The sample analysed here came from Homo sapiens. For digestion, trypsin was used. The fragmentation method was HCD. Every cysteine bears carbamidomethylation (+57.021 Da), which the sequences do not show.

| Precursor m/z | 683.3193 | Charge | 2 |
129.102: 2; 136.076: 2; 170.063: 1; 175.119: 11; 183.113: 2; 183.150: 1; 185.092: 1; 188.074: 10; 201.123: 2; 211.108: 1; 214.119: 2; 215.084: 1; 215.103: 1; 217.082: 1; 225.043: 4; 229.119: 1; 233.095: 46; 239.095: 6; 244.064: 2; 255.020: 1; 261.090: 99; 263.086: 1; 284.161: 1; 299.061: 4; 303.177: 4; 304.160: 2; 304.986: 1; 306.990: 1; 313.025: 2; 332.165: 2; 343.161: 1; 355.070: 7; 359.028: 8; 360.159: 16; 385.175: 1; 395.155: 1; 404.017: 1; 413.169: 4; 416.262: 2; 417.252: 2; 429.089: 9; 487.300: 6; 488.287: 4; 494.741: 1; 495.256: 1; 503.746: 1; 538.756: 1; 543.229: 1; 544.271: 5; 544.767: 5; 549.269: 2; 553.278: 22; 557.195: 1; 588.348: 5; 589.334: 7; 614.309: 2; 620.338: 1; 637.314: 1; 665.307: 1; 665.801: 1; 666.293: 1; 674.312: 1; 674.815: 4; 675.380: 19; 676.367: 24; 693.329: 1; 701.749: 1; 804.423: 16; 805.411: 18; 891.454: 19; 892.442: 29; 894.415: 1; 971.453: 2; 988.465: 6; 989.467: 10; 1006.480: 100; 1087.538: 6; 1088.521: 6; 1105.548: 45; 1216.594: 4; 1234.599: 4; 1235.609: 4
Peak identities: 175.119 is y1, 201.123 is internal-EV-CO, 211.108 is internal-EV-H2O, 215.103 is internal-VN(+0.98), 217.082 is internal-SE, 229.119 is internal-EV, 233.095 is a2, 261.090 is b2, 303.177 is y2, 332.165 is a3, 360.159 is b3, 416.262 is y3, 487.300 is y4, 494.741 is y9-H2O²⁺, 503.746 is y9²⁺, 544.271 is y10-H2O²⁺, 544.767 is y10-NH3²⁺, 553.278 is y10²⁺, 588.348 is y5, 674.312 is p-H2O²⁺, 675.380 is y6, 804.423 is y7, 891.454 is y8, 988.465 is y9-H2O, 1006.480 is y9, 1087.538 is y10-H2O, 1088.521 is y10-NH3, 1105.548 is y10, 1234.599 is y11, 1235.609 is y11 iso1
Top candidate: MEVN(+0.98)SESTALQR
Chance of being right: 0.95
Elemental formula: C54H92N16O23S; Theoretical neutral mass: 1364.6242 Da; Precursor mass error: -0.1 ppm; Intensity explained: 69%; Bonds covered: 11 of 11; Species: Homo sapiens; Measured neutral mass: 1364.624 Da; Residues whose order the peaks leave open: none